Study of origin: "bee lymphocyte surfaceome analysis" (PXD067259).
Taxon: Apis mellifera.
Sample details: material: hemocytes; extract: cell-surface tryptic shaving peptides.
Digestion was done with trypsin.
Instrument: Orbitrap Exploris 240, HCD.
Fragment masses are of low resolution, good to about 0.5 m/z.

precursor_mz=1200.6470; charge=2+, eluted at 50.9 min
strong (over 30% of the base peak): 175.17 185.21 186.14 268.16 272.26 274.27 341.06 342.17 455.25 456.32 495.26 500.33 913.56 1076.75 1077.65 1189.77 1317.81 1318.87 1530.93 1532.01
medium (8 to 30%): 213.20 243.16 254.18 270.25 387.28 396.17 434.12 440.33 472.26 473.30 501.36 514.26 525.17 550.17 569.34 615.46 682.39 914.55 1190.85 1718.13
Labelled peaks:
y1 175.17
a2 185.21
b2 213.20
y2 274.27
y3 387.28
b5-NH3 495.26
y4 500.33
y4+i 501.36
b6 569.34
y5 615.46
y8 913.56
y8+i 914.55
y9 1076.75
y9+i 1077.65
y10 1189.77
y10+i 1190.85
y11 1317.81
y11+i 1318.87
y13 1530.93
y13+i 1532.01
Best match: IVQGNGDSVNVQLYGQLDLLVR
Confidence: 99%
Mods: none | Formula: C105H174N30O34 | Calculated monoisotopic mass: 2399.2809 Da | Share of listed intensity explained: 63% | Backbone bonds with an ion: 12 of 21 | Species: Apis mellifera | Measured neutral mass: 2399.279 Da | Order not fixed by the main ion series: I1-V2, Q3-G6, D7-V9, N10-V11, G15-L17